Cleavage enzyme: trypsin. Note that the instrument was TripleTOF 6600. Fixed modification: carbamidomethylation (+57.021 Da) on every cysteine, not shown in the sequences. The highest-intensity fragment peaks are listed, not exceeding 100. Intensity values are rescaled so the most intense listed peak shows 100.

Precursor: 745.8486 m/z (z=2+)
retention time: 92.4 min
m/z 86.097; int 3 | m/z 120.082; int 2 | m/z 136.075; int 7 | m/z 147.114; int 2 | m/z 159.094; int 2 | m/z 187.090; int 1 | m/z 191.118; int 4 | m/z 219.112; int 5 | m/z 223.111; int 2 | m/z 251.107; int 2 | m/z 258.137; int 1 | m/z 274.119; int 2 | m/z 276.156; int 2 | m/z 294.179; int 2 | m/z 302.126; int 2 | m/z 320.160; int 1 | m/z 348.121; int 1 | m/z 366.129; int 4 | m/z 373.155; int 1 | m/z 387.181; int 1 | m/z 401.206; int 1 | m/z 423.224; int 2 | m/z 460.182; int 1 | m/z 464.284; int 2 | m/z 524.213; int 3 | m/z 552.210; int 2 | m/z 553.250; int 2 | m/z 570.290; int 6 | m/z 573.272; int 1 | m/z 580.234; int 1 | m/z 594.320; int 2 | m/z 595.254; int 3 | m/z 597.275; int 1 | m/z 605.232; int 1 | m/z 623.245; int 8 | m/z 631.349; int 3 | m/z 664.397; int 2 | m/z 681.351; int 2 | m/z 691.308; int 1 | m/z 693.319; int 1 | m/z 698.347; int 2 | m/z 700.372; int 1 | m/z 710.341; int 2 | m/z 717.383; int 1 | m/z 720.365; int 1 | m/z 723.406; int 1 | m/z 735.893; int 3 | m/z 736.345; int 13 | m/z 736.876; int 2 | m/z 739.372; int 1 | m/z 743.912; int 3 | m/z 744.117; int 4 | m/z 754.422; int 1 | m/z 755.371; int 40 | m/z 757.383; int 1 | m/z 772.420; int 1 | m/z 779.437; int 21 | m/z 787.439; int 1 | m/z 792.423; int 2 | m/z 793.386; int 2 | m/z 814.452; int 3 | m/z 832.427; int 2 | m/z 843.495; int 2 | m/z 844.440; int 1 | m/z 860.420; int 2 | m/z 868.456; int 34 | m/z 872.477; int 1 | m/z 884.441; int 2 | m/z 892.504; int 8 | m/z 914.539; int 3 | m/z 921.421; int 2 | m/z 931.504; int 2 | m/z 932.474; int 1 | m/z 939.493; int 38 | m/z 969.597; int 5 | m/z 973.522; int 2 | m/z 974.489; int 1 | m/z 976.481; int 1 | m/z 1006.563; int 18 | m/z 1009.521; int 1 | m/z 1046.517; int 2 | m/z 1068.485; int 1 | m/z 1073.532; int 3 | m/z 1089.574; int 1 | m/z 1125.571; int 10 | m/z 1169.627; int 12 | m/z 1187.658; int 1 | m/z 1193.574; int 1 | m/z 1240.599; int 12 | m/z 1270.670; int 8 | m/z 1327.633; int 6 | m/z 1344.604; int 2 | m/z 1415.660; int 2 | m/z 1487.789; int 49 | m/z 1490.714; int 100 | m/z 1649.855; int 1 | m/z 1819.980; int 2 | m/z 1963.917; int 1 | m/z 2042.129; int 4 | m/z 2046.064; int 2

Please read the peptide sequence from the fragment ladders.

Precursor at m/z 745.8486 and 2+, hence neutral mass 1489.683 Da.

From a start of water plus a proton (19.018), the y ions read from the C-terminal end:
y1 147.114: +128.096 = K
y2 276.156: +129.042 = E
y3 423.224: +147.068 = F
y4 570.290: +147.066 = F
y5 698.347: +128.057 = Q
y6 755.371: +57.024 = G
y7 868.456: +113.085 = L/I
y8 939.493: +71.037 = A
y9 1125.571: +186.078 = W
y10 1240.599: +115.028 = D
y11 1327.633: +87.034 = S
Delta mass, final y ion to intact peptide (MH+): 163.06 = Y

Stepping through the b ions from the N-terminus, beginning from a proton (1.007):
b2 251.107: +250.100 = a gap consistent with S + Y
b3 366.129: +115.022 = D
b4 552.210: +186.081 = W
b5 623.245: +71.035 = A
b 921.421: +298.176 = an unresolved gap
b 1068.485: +147.064 = F
b 1344.604: +276.119 = a gap consistent with E + F
Taking water and the last b ion from MH+ leaves 128.08 = K

The spectrum is assigned to YSDWALGQFFEK, calculated mass 1489.688 Da. Caveat: nothing in these steps tells L from I.

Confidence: very high
Peak identities: 147.114 [y(1)], 276.156 [y(2)], 423.224 [y(3)], 570.290 [y(4)], 698.347 [y(5)], 755.371 [y(6)], 868.456 [y(7)], 939.493 [y(8)], 1125.571 [y(9)], 1240.599 [y(10)], 1327.633 [y(11)], 251.107 [b(2)], 366.129 [b(3)], 552.210 [b(4)], 623.245 [b(5)], 921.421 [b(8)], 1068.485 [b(9)], 1344.604 [b(11)], 348.121 [b(3)-H2O], 605.232 [b(5)-H2O], 223.111 [a(2)], 524.213 [a(4)], 595.254 [a(5)], 460.182 [int(SDWA)], 86.097 [immonium L/I], 120.082 [immonium F], 136.075 [immonium Y], 159.094 [immonium W]